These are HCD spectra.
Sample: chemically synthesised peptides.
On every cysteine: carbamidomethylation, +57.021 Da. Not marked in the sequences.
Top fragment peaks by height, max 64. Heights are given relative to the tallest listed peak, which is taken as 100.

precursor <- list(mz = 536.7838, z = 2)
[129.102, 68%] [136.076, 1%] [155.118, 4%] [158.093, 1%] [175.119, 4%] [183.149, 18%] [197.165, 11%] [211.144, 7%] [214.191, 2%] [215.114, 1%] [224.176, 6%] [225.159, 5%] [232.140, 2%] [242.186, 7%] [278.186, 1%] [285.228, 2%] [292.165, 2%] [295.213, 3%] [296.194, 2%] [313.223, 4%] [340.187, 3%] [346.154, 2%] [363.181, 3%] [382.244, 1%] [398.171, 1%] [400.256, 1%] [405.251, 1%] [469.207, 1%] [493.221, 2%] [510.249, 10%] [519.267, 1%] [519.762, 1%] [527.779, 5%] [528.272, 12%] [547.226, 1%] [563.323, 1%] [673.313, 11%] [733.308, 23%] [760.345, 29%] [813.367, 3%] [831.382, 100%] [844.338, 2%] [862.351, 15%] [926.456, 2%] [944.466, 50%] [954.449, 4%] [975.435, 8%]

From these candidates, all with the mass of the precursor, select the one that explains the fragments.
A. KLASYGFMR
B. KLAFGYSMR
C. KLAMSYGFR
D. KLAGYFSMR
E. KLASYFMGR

It is E, KLASYFMGR.

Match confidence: confident, 99%
Peak assignments: y1 = 175.119, y2 = 232.140, y3 = 363.181, y4 = 510.249, y5 = 673.313, y6 = 760.345, y7 = 831.382, y8 = 944.466, b2 = 242.186, b3 = 313.223, b4 = 400.256, b5 = 563.323, y1-NH3 = 158.093, y2-NH3 = 215.114, y3-NH3 = 346.154, y4-NH3 = 493.221, y7-H2O = 813.367, y8-H2O = 926.456, b2-H2O = 224.176, b2-NH3 = 225.159, b3-H2O = 295.213, b3-NH3 = 296.194, b4-H2O = 382.244, a2 = 214.191, a3 = 285.228, precursor-H2O^2 = 527.779, precursor-NH3^2 = 528.272, int SYF = 398.171, int ASYF = 469.207, imm(Y) = 136.076